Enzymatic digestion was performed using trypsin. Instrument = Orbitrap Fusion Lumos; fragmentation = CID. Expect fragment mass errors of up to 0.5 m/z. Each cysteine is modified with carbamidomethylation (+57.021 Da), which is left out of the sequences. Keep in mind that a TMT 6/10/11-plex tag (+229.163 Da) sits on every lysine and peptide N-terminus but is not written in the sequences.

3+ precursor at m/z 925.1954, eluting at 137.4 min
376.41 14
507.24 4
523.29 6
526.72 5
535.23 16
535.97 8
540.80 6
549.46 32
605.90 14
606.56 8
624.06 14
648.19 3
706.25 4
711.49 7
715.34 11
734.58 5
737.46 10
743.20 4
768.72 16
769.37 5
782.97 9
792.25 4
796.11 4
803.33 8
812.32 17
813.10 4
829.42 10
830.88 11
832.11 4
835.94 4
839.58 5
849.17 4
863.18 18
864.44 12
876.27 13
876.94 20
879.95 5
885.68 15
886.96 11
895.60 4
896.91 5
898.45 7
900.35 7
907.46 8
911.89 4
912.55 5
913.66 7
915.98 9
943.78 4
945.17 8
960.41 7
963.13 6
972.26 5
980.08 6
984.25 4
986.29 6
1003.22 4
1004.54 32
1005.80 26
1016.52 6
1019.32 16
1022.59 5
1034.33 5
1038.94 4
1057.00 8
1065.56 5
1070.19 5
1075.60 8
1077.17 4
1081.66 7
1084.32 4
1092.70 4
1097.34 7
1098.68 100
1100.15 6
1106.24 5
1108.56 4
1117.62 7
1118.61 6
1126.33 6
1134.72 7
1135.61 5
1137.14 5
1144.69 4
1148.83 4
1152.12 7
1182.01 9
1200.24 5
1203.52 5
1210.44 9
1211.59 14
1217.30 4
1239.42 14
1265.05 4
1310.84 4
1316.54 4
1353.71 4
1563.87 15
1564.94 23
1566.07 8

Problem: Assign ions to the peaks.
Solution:
ion	m/z
y1 +K	376.41
y2 +F	523.29
y4 +LT	737.46
y7 +PGI	1004.54
y10 +DSF	1353.71
y12 +PL	1563.87
b3 +TGF	535.23
b4 +L	648.19
b6 +TN	863.18
b7 +P	960.41
b8++ +H	549.46
b9 +L	1210.44
b9++	605.90
b12++ +PLD	768.72
b13++ +S	812.32
b14++ +F	885.68
b17++ +PGI	1019.32
b18++ +L	1075.60
a3	507.24
b14-NH3++ or b14-H2O++	876.94

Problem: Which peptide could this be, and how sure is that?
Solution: TGFLTNPHLPLDSFPGILTFK (secure)

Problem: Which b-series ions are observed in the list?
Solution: b3, b4, b6, b7, b8, b9, b12, b13, b14, b17 and b18.

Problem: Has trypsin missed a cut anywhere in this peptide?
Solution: No.